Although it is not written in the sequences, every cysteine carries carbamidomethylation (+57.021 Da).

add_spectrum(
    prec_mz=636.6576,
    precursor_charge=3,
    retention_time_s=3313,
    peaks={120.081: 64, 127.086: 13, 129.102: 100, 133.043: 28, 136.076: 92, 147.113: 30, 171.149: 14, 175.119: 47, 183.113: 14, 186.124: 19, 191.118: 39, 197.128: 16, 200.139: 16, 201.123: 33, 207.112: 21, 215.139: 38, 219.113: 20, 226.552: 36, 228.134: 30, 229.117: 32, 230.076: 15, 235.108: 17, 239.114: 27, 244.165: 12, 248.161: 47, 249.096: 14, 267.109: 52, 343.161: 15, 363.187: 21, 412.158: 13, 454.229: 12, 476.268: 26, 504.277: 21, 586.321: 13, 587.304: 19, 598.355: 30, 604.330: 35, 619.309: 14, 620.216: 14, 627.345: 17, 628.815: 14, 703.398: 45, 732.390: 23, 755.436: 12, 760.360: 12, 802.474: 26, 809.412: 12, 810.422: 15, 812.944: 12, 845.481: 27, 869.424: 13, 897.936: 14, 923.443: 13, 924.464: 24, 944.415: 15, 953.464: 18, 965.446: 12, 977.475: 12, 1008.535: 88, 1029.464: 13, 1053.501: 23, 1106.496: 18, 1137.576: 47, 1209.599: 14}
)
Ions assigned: 147.113 (y1), 248.161 (y2), 363.187 (y3), 476.268 (y4), 604.330 (y5), 703.398 (y6), 802.474 (y7), 1209.599 (y10), 897.936 (y15 2+), 229.117 (b2), 343.161 (b3), 1106.496 (b9), 129.102 (y1-H2O), 586.321 (y5-H2O), 587.304 (y5-NH3), 201.123 (a2), 136.076 (imm Y)
Sequence: IDNVEKDYEVVQIDTK
How sure: 99%
Close rivals: -
Matched intensity: 35%
Cleavages seen: 11 of 15
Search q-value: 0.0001
Source protein: Diguanylate cyclase (GGDEF) domain-containing protein (Ferpe_0785, H9UBK9)
Location: 208-223
Taxon: Fervidobacterium pennivorans
Residues the ladder does not order: V4-K6, D7-E9

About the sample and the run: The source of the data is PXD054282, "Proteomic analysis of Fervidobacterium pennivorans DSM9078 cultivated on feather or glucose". The sample originates from Fervidobacterium pennivorans DSM 9078. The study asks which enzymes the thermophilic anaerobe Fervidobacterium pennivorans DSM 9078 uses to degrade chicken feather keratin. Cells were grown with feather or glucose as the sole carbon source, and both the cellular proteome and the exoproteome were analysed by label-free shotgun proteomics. Recorded for this sample: strain: DSM 9078; genome: CP003260. Digested with trypsin. MS instrument: Orbitrap Exploris 480.